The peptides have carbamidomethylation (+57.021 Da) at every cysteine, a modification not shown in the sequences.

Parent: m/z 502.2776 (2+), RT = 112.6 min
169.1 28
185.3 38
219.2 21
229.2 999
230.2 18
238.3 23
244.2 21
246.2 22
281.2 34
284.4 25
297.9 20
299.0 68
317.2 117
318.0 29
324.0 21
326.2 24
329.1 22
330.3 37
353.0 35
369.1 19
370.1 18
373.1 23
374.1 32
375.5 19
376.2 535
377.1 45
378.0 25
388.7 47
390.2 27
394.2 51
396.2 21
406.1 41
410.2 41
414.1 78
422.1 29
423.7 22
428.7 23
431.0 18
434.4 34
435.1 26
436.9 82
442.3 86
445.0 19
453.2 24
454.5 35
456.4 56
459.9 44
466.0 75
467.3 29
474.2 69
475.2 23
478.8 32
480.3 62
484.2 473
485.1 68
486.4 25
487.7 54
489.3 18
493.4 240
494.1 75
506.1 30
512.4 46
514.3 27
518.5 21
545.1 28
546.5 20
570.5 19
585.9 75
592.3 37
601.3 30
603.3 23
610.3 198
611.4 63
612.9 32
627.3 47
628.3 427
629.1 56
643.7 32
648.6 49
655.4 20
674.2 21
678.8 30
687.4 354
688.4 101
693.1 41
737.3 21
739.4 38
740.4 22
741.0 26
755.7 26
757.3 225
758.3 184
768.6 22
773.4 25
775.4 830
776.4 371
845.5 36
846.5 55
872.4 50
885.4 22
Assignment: SASAPTLFPL
Match confidence: firm, 99%
Elemental formula: C47H74N10O14
Mass error: +2.0 ppm
Backbone bonds with an ion: 6 of 9
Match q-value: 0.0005
Neutral mass: 1002.541 Da
Termini: one end was not made by the enzyme
Order not shown by the fragments: S1-A2, S3-A4, P5-T6
Labelled peaks: 229.2 y2; 317.2 b4; 376.2 y3; 377.1 y3 isotope; 396.2 b5-H2O; 489.3 y4; 493.4 precursor-H2O 2+; 610.3 b7-H2O; 611.4 b7-H2O isotope; 628.3 b7; 687.4 y6; 688.4 y6 isotope; 757.3 b8-H2O; 775.4 b8; 776.4 b8 isotope; 845.5 y8; 872.4 b9

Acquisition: Source organism: Homo sapiens. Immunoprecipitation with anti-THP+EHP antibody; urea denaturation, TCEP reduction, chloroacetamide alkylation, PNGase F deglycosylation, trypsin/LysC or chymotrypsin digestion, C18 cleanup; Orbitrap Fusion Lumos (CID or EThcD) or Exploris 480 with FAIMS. The sample: method: Orbitrap Fusion Lumos, chymotrypsin digest, CID. Digestion protease: chymotrypsin. Ion dissociation was performed by CID. Expect fragment mass errors of up to 0.5 m/z.